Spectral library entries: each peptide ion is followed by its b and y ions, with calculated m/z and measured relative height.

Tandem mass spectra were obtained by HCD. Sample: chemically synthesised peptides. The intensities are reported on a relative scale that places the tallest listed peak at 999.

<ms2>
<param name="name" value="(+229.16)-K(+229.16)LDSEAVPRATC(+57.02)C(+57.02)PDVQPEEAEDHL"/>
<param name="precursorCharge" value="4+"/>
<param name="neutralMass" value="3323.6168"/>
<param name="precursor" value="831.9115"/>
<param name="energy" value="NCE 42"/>
<mass>269.161 294.218 350.760 384.188 408.273 451.789 485.629 513.230 516.310 542.991 551.829 584.267 596.334 601.363 649.678 682.029 700.512 713.310 720.371 727.940 753.394 796.080 815.539 842.353 893.998 939.405 974.013 1022.540 1031.614 1080.053 1102.651 1129.587 1193.617 1201.719</mass>
<relInt>669 100 50 190 739 60 40 70 280 20 390 90 50 330 140 20 30 40 999 30 90 50 170 20 20 100 50 10 70 589 80 70 70 110</relInt>
<assignment>"y2" "b1^2" "b2^2" "y3" "b3^2" "b4^2" "b9^3" "y4" "b5^2" "b11^3" "b6^2" "y5" "b12^3" "b7^2" "b13^3" "b14^3" "b2" "y6" "b15^3" "b9^2" "b16^3" "b17^3" "b3" "y7" "b12^2" "y8" "b13^2" "b14^2" "b5" "b15^2" "b6" "b16^2" "b17^2" "b7"</assignment>
</ms2>

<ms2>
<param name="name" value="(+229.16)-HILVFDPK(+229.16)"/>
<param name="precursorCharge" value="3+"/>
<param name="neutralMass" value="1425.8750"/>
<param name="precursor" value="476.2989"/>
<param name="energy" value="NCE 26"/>
<mass>237.168 240.660 294.681 297.202 346.736 367.229 376.276 420.271 473.328 477.784 480.313 588.355 593.397 692.466 735.424 834.492 839.534 954.561</mass>
<relInt>480 50 70 320 250 110 110 30 999 240 260 200 420 270 180 50 20 100</relInt>
<assignment>"y2^2" "b2^2" "y3^2" "b3^2" "b4^2" "b1" "y1" "b5^2" "y2" "b6^2" "b2" "y3" "b3" "b4" "y4" "y5" "b5" "b6"</assignment>
</ms2>

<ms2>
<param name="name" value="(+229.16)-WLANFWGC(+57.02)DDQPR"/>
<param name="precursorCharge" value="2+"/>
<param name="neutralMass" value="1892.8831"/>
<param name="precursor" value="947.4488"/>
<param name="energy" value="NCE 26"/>
<mass>175.119 272.172 400.230 416.250 515.257 529.334 600.371 630.284 714.414 790.315 847.336 861.482 1033.416 1047.561 1104.583 1180.484 1264.614 1294.527 1365.564 1379.640 1478.648 1494.667 1622.726</mass>
<relInt>70 170 999 410 529 370 280 30 200 40 220 260 240 200 30 130 30 210 280 310 290 589 140</relInt>
<assignment>"y1" "y2" "y3" "b1" "y4" "b2" "b3" "y5" "b4" "y6" "y7" "b5" "y8" "b6" "b7" "y9" "b8" "y10" "y11" "b9" "y12" "b10" "b11"</assignment>
</ms2>

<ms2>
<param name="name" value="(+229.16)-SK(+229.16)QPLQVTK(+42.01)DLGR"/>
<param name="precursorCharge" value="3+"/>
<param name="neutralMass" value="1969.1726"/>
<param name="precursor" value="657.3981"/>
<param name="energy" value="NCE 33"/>
<mass>175.119 232.140 317.202 337.734 345.224 366.206 401.763 450.289 460.251 506.831 570.861 584.838 620.395 630.357 670.919 674.460 731.405 755.971 802.519 813.485 827.496 830.473 870.027 898.538 958.532 1012.656 1071.616 1140.714 1168.668 1239.782 1296.727</mass>
<relInt>140 50 50 120 999 20 589 80 60 500 579 30 270 70 160 40 200 30 90 539 10 160 20 60 170 20 20 20 130 10 10</relInt>
<assignment>"y1" "y2" "b1" "b2^2" "y3" "y6^2" "b3^2" "b4^2" "y4" "b5^2" "b6^2" "y10^2" "b7^2" "y5" "b8^2" "b2" "y6" "b9^2" "b3" "b10^2" "y12^2" "y7" "b11^2" "b12^2" "y8" "b5" "y9" "b6" "y10" "b7" "y11"</assignment>
</ms2>